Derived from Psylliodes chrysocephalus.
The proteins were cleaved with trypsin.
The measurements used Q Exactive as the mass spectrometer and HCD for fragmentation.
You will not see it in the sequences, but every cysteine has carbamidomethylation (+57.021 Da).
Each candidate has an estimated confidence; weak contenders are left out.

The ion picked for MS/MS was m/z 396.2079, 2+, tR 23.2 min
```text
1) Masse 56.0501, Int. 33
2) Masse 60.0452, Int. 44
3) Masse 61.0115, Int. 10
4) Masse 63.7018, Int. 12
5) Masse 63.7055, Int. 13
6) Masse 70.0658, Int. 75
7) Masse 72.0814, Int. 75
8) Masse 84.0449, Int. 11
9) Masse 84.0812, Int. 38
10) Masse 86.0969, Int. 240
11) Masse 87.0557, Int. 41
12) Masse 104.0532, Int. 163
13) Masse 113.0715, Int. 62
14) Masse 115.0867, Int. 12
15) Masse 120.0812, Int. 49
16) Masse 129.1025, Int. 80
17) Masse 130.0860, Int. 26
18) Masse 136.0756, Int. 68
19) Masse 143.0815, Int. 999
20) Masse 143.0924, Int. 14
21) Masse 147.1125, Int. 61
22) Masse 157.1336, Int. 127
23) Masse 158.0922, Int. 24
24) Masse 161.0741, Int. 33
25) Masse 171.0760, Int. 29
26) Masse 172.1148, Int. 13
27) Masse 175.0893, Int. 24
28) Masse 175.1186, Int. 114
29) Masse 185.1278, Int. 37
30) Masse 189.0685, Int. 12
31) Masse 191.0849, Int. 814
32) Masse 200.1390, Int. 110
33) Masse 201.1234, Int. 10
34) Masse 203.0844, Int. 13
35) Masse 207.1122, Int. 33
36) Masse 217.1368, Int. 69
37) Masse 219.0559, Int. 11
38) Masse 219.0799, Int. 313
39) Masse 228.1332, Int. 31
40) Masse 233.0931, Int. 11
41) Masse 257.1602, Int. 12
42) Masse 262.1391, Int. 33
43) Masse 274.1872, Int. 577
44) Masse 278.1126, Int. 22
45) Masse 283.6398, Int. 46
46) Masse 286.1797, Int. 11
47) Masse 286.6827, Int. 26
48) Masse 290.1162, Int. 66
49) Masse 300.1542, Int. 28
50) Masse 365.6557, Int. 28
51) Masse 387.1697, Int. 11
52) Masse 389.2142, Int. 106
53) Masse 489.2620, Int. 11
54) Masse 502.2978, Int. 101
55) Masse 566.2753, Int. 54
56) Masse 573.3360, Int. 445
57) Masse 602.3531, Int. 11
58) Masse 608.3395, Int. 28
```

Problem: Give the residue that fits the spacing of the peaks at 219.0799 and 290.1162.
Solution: A residue mass of 71.0371, that of alanine (A), matches the observed gap of 71.0363.

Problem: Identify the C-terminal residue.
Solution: Arginine, symbol R.

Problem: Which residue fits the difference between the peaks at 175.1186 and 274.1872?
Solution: A gap of 99.0686 fits valine (V), residue mass 99.0684.

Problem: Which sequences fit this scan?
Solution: SMALDVR [high]

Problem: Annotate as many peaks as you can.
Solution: 191.08 = a2, 274.19 = y2, 573.34 = y5, 219.08 = b2, 86.10 = imm(L/I), 104.05 = imm(M), 157.13 = int(AL-CO), 175.12 = y1, 389.21 = y3, 502.30 = y4, 72.08 = imm(V), 290.12 = b3, 60.05 = a1, 185.13 = int(AL), 300.15 = int(ALD), 158.09 = y1-NH3, 175.09 = int(MA-CO), 203.08 = int(MA), 257.16 = y2-NH3

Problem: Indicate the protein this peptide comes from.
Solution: NADPH--cytochrome P450 reductase (PSYICH_LOCUS1634, A0A9P0CGC0), residues 655 to 661.